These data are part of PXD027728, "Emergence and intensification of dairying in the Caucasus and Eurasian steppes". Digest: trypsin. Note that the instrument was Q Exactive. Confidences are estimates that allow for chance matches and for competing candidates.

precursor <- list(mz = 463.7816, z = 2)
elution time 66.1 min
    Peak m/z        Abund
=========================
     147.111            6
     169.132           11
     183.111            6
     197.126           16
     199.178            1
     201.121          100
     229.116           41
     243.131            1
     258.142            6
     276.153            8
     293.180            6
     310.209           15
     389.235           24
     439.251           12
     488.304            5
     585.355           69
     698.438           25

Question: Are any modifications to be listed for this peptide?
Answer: Nope.

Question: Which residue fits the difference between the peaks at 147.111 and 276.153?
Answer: The distance between the peaks is 129.042, which fits the residue mass of glutamate (E), 129.043.

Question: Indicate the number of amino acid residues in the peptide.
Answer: 8 residues in total.

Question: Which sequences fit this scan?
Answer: LVEPVLEK
Match confidence: 85%

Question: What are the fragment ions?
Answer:
147.111,y1
258.142,y2-H2O
276.153,y2
293.180,y5 2+
310.209,int PVL
389.235,y3
439.251,b4
488.304,y4
585.355,y5

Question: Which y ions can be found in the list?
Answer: y1, y2, y3, y4 and y5.

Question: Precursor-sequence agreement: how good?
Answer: Calculated m/z: 463.7815; error: +0.2 ppm.